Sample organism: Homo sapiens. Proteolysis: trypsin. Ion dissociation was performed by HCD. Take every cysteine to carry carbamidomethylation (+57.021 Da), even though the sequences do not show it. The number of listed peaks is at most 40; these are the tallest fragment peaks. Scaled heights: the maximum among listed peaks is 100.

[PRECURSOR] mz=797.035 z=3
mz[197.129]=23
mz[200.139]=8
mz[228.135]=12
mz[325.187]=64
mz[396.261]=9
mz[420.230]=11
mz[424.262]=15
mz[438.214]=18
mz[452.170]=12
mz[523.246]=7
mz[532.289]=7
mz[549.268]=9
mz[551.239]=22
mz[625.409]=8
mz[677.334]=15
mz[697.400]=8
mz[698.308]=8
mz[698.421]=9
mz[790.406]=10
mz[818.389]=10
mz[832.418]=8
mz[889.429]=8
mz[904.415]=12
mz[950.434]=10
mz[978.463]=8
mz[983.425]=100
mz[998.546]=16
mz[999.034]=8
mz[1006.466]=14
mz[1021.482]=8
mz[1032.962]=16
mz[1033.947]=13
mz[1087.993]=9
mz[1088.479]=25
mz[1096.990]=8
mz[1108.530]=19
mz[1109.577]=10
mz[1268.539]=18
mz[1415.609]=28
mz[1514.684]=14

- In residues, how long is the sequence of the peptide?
  It has 20 residues.

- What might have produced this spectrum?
  PVQVPCGHVFCSACLQECLK
Confidence: very strong
Other contenders: none

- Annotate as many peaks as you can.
  197.129 [b2+]; 200.139 [internal VQ-CO]; 228.135 [internal VQ]; 325.187 [b3+]; 396.261 [a4+]; 420.230 [y3+]; 424.262 [b4+]; 438.214 [b8++]; 452.170 [internal PCGH]; 549.268 [y4+]; 551.239 [internal PCGHV]; 677.334 [y5+]; 698.308 [internal PCGHVF]; 790.406 [y6+]; 950.434 [y7+]; 983.425 [y16++]; 1021.482 [y8+]; 1032.962 [y17++]; 1087.993 [y18-H2O++]; 1088.479 [y18-NH3++]; 1096.990 [y18++]; 1108.530 [y9+]; 1268.539 [y10+]; 1415.609 [y11+]; 1514.684 [y12+]